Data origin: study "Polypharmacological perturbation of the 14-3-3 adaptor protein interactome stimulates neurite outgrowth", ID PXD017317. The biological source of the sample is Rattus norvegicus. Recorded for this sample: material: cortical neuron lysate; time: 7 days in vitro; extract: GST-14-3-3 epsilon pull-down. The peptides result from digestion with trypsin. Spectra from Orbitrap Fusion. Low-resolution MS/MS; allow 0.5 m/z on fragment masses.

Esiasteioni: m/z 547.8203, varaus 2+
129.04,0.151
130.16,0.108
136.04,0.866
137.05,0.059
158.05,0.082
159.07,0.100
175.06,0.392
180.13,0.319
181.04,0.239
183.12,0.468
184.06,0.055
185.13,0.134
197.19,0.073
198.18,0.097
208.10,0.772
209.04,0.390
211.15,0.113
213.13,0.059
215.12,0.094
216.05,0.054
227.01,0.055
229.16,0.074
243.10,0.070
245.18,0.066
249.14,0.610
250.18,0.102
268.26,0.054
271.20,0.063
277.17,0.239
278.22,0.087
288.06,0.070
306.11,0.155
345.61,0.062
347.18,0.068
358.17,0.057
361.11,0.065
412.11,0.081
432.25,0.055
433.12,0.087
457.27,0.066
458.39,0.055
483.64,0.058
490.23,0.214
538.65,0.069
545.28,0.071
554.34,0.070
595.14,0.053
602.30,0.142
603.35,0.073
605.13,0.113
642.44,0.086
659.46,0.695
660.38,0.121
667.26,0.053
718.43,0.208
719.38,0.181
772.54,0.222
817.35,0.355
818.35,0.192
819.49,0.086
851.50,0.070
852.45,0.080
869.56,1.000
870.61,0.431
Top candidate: QPPLGGSGLLR
Posterior probability: 0.99
Modified residues: none | Matched intensity: 38% | Cleavages seen: 6 of 10 | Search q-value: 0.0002 | Protein's organism: Rattus norvegicus
Fragment ions: 175.06 = y_1, 545.28 = y_5, 602.30 = y_6, 659.46 = y_7, 772.54 = y_8, 869.56 = y_9, 158.05 = y_1-NH3, 271.20 = y_2-NH3, 851.50 = y_9-H2O, 208.10 = b_2-H2O, 306.11 = b_3-NH3, 198.18 = a_2, 603.35 = y_6 iso1, 660.38 = y_7 iso1, 870.61 = y_9 iso1